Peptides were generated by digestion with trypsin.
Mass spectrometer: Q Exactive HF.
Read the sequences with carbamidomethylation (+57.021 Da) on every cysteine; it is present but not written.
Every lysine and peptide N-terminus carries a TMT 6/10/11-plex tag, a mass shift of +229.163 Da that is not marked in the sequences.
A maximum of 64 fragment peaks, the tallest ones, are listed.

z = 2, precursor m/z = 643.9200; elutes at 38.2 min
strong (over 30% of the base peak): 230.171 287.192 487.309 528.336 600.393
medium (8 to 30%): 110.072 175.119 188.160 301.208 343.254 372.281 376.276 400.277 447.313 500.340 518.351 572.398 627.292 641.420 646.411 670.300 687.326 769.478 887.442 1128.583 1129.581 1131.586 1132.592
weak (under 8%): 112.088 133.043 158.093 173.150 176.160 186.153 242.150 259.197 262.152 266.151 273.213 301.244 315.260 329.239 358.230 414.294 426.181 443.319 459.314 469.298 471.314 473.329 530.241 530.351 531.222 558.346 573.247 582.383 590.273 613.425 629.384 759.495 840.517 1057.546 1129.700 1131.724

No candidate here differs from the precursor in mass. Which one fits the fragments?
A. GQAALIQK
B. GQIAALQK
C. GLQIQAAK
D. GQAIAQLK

The answer is C. Counting the matched b and y ions gives 2 for A, 4 for B, 11 for C and 2 for D.

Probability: 90%
Peak annotations:
* 230.171 = cleaved tag
* 259.197 = a1+
* 287.192 = b1+
* 372.281 = a2+
* 376.276 = y1+
* 400.277 = b2+
* 447.313 = y2+
* 500.340 = a3+
* 518.351 = y3+
* 528.336 = b3+
* 613.425 = a4+
* 629.384 = y4-NH3+
* 641.420 = b4+
* 646.411 = y4+
* 759.495 = y5+
* 769.478 = b5+
* 840.517 = b6+
Further peaks fit a co-eluting peptide: GLSLPPACSR, charge 2, m/z 643.86; its peaks: y1+ 175.119, y2+ 262.152, b3+ 487.309, y5+ 590.273, b4+ 600.393, y6+ 687.326, y8+ 887.442